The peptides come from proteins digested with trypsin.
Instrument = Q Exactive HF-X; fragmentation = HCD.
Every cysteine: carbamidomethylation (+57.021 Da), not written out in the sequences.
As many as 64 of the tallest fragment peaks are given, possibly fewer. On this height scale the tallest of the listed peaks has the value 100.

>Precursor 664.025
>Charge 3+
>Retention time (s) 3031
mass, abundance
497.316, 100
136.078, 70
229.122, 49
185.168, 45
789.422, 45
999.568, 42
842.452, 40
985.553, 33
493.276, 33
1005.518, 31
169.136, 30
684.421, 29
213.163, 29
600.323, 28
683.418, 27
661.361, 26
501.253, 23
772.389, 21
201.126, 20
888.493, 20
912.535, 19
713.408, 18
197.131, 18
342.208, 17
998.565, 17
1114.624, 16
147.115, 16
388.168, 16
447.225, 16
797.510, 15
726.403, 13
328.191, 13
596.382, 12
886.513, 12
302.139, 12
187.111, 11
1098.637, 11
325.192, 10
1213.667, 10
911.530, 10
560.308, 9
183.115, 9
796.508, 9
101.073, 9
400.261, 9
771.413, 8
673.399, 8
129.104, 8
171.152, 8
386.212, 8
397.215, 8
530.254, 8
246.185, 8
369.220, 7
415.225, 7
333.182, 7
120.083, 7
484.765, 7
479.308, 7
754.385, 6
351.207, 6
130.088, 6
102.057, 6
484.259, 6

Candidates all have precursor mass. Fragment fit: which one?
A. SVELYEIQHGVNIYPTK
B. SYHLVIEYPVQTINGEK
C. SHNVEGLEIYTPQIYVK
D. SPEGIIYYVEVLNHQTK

(B)

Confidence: very strong
Matched peaks: {"Q immonium": 101.073, "E immonium": 102.057, "y1-H2O": 129.104, "y1-NH3": 130.088, "Y immonium": 136.078, "y1": 147.115, "internal PVQ": 325.192, "y3": 333.182, "internal VIE": 342.208, "y7-H2O 2+": 386.212, "b3": 388.168, "y4": 447.225, "y9-NH3 2+": 484.765, "y9 2+": 493.276, "b4": 501.253, "y5": 560.308, "b5": 600.323, "y6": 661.361, "b6": 713.408, "y7-H2O": 771.413, "y7-NH3": 772.389, "y7": 789.422, "b7": 842.452, "y8": 888.493, "y9": 985.553, "b8": 1005.518}
Looks chimeric with: LDVSDLSVPPGVK, 2+, precursor 663.38. Ions: b2 229.122, y2 246.185, b3 328.191, y4 400.261, b4 415.225, y5 497.316, b5 530.254, y6 596.382, y7 683.418, y8 796.508, y9 911.530, y10 998.565